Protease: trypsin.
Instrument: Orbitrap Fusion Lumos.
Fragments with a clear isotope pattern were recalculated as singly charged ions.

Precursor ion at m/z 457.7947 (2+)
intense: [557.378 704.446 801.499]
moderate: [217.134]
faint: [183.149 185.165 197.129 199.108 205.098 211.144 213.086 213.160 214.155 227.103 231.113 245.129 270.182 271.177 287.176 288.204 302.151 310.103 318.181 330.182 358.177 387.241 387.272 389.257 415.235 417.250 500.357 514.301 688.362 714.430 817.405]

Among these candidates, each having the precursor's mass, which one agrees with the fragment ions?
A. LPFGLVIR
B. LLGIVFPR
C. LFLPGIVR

Answer: A
b and y ions that find a matching peak: 8 for A, 1 for B and 3 for C.

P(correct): 99%
Peak annotations: 704.446 -> y(6) | 801.499 -> y(7) | 557.378 -> y(5) | 217.134 -> internal PF-CO | 183.149 -> a(2) | 245.129 -> internal PF | 387.272 -> y(3) | 211.144 -> b(2) | 500.357 -> y(4) | 302.151 -> internal PFG | 415.235 -> b(4) | 288.204 -> y(2) | 387.241 -> a(4) | 271.177 -> y(2)-NH3 | 318.181 -> internal FGL | 417.250 -> internal FGLV | 270.182 -> internal GLV | 213.160 -> internal LV | 205.098 -> internal FG | 514.301 -> internal PFGLV | 185.165 -> internal LV-CO